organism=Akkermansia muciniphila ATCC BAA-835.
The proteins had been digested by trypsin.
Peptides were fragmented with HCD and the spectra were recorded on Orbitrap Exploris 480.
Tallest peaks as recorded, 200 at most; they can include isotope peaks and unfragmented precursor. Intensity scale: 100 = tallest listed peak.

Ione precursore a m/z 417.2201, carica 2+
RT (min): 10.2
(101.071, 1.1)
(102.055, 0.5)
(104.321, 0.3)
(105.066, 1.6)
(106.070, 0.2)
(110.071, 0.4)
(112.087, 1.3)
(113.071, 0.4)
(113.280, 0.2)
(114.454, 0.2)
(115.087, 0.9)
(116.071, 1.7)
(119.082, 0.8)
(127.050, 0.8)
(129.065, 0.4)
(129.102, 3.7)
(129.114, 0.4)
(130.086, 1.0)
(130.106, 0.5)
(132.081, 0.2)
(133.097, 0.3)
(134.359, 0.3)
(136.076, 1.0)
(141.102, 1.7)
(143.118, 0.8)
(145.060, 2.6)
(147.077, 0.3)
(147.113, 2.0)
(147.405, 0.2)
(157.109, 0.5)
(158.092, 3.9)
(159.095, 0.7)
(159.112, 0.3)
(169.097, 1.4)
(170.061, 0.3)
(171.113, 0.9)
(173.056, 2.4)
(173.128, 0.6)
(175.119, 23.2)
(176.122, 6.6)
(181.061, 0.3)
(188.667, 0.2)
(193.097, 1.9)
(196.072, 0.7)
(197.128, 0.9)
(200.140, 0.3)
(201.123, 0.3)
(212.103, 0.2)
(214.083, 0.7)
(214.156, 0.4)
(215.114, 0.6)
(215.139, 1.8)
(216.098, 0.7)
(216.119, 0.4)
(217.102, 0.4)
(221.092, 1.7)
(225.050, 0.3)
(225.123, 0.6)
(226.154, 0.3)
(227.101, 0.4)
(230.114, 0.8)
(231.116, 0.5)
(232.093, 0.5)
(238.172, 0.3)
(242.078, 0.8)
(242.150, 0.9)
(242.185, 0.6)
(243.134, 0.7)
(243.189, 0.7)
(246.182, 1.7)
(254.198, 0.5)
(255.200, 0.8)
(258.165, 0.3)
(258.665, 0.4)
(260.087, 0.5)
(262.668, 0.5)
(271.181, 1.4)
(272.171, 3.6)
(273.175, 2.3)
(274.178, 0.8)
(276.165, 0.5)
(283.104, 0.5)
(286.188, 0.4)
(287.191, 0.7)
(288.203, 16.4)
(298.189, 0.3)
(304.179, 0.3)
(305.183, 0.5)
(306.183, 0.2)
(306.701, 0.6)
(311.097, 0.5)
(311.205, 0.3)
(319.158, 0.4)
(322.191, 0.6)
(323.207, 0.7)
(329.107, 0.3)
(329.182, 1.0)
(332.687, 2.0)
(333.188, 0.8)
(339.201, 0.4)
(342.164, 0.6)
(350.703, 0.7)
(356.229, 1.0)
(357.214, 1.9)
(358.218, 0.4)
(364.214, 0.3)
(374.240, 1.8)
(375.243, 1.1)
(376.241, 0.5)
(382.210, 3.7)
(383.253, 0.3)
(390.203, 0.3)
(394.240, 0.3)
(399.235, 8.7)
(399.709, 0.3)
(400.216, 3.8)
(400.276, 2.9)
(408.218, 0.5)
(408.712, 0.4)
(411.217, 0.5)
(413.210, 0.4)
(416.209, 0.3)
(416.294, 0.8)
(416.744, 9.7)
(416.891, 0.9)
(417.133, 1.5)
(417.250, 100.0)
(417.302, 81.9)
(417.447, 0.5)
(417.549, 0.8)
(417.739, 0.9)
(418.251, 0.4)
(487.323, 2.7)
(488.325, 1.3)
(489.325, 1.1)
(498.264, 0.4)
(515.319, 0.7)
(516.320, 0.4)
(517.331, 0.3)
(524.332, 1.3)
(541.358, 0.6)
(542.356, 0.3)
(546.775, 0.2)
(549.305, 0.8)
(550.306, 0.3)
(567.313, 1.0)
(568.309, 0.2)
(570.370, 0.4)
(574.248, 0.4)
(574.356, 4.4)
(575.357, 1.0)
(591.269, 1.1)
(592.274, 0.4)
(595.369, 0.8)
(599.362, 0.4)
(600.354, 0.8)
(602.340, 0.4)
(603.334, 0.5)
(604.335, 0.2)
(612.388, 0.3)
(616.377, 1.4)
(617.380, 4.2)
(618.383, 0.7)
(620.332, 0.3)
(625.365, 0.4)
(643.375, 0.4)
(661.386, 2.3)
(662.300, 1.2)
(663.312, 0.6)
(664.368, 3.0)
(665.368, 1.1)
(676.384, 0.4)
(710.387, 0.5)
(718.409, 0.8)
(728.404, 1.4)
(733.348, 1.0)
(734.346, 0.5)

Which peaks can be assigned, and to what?
m/z 147.113: y(1)+
m/z 246.182: y(2)+
m/z 374.240: y(3)+
m/z 487.323: y(4)+
m/z 574.356: y(5)+
m/z 661.386: y(6)+
m/z 718.409: y(7)+
m/z 173.056: b(2)+
m/z 260.087: b(3)+
m/z 129.102: y(1)-H2O+
m/z 130.086: y(1)-NH3+
m/z 356.229: y(3)-H2O+
m/z 357.214: y(3)-NH3+
m/z 643.375: y(6)-H2O+
m/z 322.191: y(6)-H2O++
m/z 350.703: y(7)-H2O++
m/z 242.078: b(3)-H2O+
m/z 329.107: b(4)-H2O+
m/z 145.060: a(2)+
m/z 232.093: a(3)+
m/z 408.218: precursor-H2O++
m/z 408.712: precursor-NH3++
m/z 101.071: immonium Q
m/z 130.106: y(1)-H2O+ isotope
m/z 358.218: y(3)-NH3+ isotope
m/z 488.325: y(4)+ isotope
m/z 575.357: y(5)+ isotope

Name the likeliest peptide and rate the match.
DGSSIQVK - 0.90